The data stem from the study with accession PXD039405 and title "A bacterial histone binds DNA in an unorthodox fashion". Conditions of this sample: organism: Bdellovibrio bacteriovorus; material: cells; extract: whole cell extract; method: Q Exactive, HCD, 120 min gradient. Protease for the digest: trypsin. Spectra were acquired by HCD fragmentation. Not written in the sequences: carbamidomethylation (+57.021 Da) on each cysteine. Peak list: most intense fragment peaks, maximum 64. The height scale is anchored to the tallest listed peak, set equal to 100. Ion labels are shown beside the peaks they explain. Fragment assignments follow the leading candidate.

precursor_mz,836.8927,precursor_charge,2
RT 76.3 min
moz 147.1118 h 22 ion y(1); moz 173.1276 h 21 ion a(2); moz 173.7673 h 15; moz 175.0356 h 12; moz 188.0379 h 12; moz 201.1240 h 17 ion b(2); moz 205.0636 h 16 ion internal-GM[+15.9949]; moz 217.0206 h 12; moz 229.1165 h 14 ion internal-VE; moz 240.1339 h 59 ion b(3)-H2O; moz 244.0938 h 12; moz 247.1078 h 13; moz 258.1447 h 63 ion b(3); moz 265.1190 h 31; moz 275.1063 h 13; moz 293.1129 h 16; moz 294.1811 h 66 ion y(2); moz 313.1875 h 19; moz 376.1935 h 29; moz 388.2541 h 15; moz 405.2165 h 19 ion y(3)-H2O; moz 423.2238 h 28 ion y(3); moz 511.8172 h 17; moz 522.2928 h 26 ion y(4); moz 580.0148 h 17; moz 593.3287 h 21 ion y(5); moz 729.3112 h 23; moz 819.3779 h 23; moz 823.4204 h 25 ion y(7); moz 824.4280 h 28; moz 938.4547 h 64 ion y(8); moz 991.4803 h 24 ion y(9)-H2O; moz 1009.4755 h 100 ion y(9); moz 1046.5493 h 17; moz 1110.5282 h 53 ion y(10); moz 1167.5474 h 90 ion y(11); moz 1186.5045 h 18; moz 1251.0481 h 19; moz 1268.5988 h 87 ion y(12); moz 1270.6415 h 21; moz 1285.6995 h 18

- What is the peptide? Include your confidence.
  * LSGM[+15.9949]TGTADTEAVEFK (almost certain, 99%)

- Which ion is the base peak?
  mz=1009.4755; ion=y(9); description=the last 9 residues (ADTEAVEFK), charge 1+

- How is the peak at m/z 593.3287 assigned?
  The identity of the m/z 593.3287 peak is y(5): the last 5 residues (AVEFK), charge 1+.